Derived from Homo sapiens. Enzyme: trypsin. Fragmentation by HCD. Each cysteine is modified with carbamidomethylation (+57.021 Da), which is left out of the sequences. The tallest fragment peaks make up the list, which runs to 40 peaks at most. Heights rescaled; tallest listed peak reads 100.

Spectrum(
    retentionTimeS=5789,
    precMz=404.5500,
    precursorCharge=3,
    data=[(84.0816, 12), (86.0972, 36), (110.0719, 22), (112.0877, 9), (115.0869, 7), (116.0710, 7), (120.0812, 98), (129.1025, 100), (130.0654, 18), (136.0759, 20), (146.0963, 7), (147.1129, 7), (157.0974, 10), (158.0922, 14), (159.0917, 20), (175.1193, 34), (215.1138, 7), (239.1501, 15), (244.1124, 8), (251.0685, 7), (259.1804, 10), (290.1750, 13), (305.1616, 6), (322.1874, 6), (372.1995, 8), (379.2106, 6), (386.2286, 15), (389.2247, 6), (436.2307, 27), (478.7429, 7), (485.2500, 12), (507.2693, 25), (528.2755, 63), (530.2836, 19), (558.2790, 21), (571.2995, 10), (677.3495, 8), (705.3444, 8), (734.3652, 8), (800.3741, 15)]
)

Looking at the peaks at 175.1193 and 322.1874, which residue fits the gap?
The separation is 147.0681, consistent with phenylalanine (F) at residue mass 147.0684.

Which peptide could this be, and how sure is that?
#1 GVVRWEYFR, probability 0.99

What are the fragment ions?
112.0877 = immonium R-NH3, 120.0812 = immonium F, 129.1025 = a2, 136.0759 = immonium Y, 157.0974 = b2, 158.0922 = y1-NH3, 159.0917 = immonium W, 175.1193 = y1, 305.1616 = y2-NH3, 322.1874 = y2, 478.7429 = y6++, 485.2500 = y3, 528.2755 = y7++, 571.2995 = internal VRWE, 800.3741 = y5
Likely interfering peptide: RGGTWFAGFGR, 3+, precursor 404.54. Ions: 372.1995 = b4, 379.2106 = y3, 436.2307 = y4, 507.2693 = y5, 558.2790 = b5, 705.3444 = b6